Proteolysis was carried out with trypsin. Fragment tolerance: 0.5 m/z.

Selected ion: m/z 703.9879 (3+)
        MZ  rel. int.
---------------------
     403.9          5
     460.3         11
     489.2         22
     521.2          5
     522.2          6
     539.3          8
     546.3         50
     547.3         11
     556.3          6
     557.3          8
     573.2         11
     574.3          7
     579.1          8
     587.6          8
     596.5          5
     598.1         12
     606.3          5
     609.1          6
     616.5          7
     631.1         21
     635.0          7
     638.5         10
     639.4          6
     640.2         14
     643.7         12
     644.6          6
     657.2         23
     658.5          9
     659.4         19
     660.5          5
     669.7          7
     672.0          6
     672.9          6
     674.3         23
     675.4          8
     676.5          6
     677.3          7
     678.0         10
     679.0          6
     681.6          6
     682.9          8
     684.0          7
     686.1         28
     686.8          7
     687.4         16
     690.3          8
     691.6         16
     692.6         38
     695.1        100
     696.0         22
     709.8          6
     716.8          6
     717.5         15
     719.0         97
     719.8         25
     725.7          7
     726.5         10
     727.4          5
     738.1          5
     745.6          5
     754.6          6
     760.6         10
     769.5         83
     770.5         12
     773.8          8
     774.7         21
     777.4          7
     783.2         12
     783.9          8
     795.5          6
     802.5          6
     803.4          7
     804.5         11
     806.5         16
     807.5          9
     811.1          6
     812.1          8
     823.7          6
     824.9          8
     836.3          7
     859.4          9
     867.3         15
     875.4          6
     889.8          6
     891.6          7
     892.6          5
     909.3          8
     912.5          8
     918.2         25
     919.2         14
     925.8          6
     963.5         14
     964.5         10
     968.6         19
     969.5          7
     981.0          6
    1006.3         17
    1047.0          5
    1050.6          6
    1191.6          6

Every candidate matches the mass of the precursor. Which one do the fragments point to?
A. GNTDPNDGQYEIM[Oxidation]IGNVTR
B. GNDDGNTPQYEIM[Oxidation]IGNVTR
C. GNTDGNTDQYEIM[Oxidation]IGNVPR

(B)

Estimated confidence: 0.99
Peak assignments:
ion	m/z
y_4	489.2
y_5	546.3
y_6	659.4
y_7	806.5
y_8^2+	460.3
y_12^2+	719.0
y_13^2+	769.5
y_16^2+	912.5
b_6	573.2
b_7	674.3
b_11	1191.6
b_13^2+	726.5
b_14^2+	783.2
b_17^2+	918.2
b_18^2+	968.6
b_7-NH3	657.2
b_13-H2O^2+	717.5
b_16-H2O^2+	859.4
y_5 isotope	547.3
y_6 isotope	660.5
b_7 isotope	675.4
y_7 isotope	807.5